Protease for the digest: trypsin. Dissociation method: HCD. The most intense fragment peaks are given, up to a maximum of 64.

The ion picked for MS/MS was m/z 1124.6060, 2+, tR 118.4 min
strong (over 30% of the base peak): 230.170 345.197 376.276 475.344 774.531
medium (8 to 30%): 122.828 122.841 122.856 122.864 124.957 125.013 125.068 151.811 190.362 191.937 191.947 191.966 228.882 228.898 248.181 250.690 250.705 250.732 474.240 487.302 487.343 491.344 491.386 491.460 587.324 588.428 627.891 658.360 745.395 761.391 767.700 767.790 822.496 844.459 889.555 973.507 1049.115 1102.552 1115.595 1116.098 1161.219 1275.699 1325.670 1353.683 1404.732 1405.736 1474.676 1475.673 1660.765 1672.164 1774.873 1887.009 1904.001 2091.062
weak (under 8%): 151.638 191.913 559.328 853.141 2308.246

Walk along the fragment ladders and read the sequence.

The precursor, m/z 1124.6060 with charge state 2+, has neutral mass 2247.197 Da.

y series read C-terminus first; origin at water plus a proton (19.018):
y1 376.276: +357.258 = K(+229.16)
y2 475.344: +99.068 = V
y3 588.428: +113.084 = L/I
y5 774.531: +186.103 = possibly S + V (order not shown)
y6 889.555: +115.024 = D
y(n) 1275.699: +386.144 = a gap, not read here
y(n) 1404.732: +129.033 = E
y(n) 1904.001: +499.269 = a gap, not read here
MH+ minus the last y ion: 344.20 = perhaps D, after taking off the terminal +229.16

Start at 1.007 (a proton) and follow the b series from the N-terminus:
b1 345.197: +344.190 = perhaps D, after taking off the terminal +229.16
b2 474.240: +129.043 = E
b3 587.324: +113.084 = L/I
b4 658.360: +71.036 = A
b5 745.395: +87.035 = S
b6 844.459: +99.064 = V
b7 973.507: +129.048 = E
b8 1102.552: +129.045 = E
b(n) 1474.676: +372.124 = a gap, not read here
b(n) 1660.765: +186.089 = possibly W, or S + V (order not shown)
What remains between the final b ion and the whole peptide (MH+, less water)? 569.43 = a gap, not read here

Between the cleavages of b 1102.552 and y 889.555, by the precursor mass: 257.11 = possibly A + W, or E + Q (order not shown)

Sequence with mass gaps: [344.190 Da]ELASVEE[257.11 Da]D[186.089 Da]LVK[TMT6plex]. L is written for L/I.

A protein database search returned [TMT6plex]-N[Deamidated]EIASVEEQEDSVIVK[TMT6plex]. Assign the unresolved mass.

- [TMT6plex]-N[Deamidated]: calculated 344.190, observed 344.190
- QE: calculated 257.101, observed 257.11
- SV: calculated 186.100, observed 186.089
The peptide's calculated mass is 2247.189 Da.

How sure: high, 99%
Labelled peaks: 230.170 (whole tag) | 345.197 (b1) | 376.276 (y1) | 474.240 (b2) | 475.344 (y2) | 559.328 (a3) | 587.324 (b3) | 588.428 (y3) | 658.360 (b4) | 745.395 (b5) | 774.531 (y5) | 844.459 (b6) | 889.555 (y6) | 973.507 (b7) | 1102.552 (b8) | 1115.595 (precursor-H2O(2+)) | 1116.098 (precursor-NH3(2+)) | 1275.699 (y9) | 1404.732 (y10) | 1405.736 (y10 isotope) | 1474.676 (b11) | 1475.673 (b11 isotope) | 1660.765 (b13) | 1904.001 (y15)